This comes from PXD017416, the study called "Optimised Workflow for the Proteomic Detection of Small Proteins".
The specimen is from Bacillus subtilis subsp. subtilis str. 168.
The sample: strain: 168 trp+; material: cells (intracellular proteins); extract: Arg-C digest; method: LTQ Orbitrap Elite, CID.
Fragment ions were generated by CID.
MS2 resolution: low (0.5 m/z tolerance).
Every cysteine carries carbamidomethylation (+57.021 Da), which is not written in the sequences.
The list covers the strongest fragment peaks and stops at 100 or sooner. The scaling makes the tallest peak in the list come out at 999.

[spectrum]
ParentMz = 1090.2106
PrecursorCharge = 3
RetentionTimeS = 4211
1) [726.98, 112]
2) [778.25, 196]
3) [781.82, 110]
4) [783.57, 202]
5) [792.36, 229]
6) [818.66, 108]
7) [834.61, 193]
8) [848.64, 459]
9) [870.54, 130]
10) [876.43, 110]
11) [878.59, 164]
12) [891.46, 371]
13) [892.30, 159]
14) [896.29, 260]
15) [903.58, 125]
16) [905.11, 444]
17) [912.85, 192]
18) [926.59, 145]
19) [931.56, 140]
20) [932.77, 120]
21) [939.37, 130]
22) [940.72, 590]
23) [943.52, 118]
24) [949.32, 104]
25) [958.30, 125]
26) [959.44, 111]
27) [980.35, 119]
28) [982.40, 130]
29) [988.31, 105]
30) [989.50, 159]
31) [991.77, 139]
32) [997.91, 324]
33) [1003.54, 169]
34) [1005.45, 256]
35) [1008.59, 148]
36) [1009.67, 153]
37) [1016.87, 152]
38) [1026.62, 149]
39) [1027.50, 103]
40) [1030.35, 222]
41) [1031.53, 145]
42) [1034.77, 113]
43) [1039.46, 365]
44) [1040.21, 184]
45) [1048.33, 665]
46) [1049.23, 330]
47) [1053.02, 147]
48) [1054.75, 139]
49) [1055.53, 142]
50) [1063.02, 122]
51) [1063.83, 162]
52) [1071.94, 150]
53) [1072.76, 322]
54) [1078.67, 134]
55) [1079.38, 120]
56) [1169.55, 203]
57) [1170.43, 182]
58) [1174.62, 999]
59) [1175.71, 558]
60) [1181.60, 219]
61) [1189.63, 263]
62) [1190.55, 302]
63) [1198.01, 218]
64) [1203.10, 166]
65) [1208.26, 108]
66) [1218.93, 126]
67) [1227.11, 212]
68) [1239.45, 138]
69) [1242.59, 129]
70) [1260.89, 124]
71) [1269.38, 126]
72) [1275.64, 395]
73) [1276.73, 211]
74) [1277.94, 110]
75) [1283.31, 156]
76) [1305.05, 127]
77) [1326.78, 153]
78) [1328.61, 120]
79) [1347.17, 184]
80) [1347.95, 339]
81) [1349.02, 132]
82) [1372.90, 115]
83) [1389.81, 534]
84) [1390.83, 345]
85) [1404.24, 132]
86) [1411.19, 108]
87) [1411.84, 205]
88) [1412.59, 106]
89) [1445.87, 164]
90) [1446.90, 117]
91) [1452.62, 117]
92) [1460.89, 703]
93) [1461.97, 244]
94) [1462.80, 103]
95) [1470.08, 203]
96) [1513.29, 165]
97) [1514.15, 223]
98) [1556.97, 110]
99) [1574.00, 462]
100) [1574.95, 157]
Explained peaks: y11 = 1174.62, y14 = 1460.89, b19++ = 1048.33, b17++ = 940.72, y11 iso1 = 1175.71, y13 = 1389.81, y15 = 1574.00, b15++ = 848.64, b16++ = 905.11, y12 = 1275.64, y8 = 891.46, y13 iso1 = 1390.83, b18++ = 997.91, b22++ = 1189.63, y14 iso1 = 1461.97, y7 = 792.36, y12 iso1 = 1276.73, y22++ = 1169.55, y17++ or b25+++ = 912.85, y25++ = 1347.17, y28++ = 1513.29, b13 = 1445.87, y8 iso1 = 892.30, y15 iso1 = 1574.95, b8 = 931.56, b23++ = 1239.45, b13 iso1 = 1446.90
Peptide matches:
#1 NEGFKELLNTLADHLLANTPADVEEAMGQK | 90%
Chemical formula: C141H226N38O49S; Calculated mass: 3267.6082 Da; Precursor error: +0.6 ppm; From protein: Elongation factor Ts (tsf, P80700); Residues: 85-114; Species: Bacillus subtilis; Observed mass: 3267.610 Da; Order not shown by the fragments: N1-E2, G3-K5, E6-L8, N9-D13, H14-L15, P20-D22, E24-K30